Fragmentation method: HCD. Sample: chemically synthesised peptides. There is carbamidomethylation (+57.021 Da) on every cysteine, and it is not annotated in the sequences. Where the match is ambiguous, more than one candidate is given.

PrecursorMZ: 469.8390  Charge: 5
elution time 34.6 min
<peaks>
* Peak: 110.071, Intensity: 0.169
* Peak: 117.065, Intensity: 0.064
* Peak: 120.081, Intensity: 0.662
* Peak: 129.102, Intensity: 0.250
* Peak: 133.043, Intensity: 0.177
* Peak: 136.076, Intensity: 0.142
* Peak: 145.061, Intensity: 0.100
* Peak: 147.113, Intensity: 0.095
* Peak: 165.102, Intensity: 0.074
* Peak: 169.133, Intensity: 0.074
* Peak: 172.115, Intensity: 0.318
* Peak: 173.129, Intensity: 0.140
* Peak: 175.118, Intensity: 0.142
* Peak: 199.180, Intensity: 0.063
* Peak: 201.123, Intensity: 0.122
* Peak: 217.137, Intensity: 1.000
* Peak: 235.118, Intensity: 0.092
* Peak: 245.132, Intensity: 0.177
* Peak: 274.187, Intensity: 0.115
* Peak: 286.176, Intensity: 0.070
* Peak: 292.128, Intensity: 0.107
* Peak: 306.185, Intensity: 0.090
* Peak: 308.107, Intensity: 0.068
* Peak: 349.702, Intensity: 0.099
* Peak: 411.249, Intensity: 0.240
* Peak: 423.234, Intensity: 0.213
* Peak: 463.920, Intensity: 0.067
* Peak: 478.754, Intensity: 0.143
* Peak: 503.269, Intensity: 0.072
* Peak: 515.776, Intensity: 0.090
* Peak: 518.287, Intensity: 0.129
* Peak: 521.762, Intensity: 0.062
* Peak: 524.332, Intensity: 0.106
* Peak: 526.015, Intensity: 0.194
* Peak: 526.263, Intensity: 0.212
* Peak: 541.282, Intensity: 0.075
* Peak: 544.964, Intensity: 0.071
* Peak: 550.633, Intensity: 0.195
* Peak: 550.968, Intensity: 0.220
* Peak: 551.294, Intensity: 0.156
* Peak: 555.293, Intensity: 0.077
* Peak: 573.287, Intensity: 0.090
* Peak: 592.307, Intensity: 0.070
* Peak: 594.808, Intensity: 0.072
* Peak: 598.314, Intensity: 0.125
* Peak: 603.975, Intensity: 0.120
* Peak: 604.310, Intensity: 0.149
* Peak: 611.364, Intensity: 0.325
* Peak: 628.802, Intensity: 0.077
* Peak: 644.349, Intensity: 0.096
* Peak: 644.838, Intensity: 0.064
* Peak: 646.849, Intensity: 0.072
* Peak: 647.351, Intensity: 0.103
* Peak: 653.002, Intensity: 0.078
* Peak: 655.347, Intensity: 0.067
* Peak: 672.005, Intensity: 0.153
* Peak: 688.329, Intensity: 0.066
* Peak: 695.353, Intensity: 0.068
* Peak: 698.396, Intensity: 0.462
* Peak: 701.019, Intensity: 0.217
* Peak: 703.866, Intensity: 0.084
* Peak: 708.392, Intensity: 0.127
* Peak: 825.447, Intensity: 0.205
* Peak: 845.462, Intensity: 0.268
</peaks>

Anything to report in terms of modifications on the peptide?
Negative.

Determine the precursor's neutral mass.
2344.159 Da, found by subtracting 1.00728 from the m/z and multiplying the difference by 5.

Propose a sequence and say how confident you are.
MLSGFCPHKVSAGQFSSLHVR (confident, 99%)

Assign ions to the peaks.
[(110.071, "H immonium"), (117.065, "internal SG-28"), (120.081, "F immonium"), (133.043, "C(cam) immonium"), (145.061, "internal SG"), (173.129, "internal LS-28"), (175.118, "y1"), (201.123, "internal LS"), (217.137, "a2"), (235.118, "internal PH"), (245.132, "b2"), (274.187, "y2"), (292.128, "internal SGF"), (306.185, "y5^2"), (308.107, "internal FC"), (349.702, "y6^2"), (411.249, "y3"), (423.234, "y7^2"), (478.754, "y8-17^2"), (515.776, "y9^2"), (518.287, "y14^3"), (524.332, "y4"), (550.633, "y15^3"), (550.968, "y15^3 M+1"), (551.294, "y10^2"), (594.808, "y11^2"), (603.975, "y16^3"), (604.310, "y16^3 M+1"), (611.364, "y5"), (644.349, "y12^2"), (653.002, "y17^3"), (672.005, "y18^3"), (698.396, "y6"), (701.019, "y19^3"), (708.392, "y13^2"), (825.447, "y15^2"), (845.462, "y7")]

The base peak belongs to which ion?
The peak at m/z 217.137 belongs to a2, i.e. the first 2 residues (ML), charge 1+, minus CO.

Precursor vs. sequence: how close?
From the calculated m/z, 469.8387, an error of +0.7 ppm follows.

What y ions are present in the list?
y1, y2, y3, y4, y5, y6, y7, y9, y10, y11, y12, y13, y14, y15, y16, y17, y18 and y19.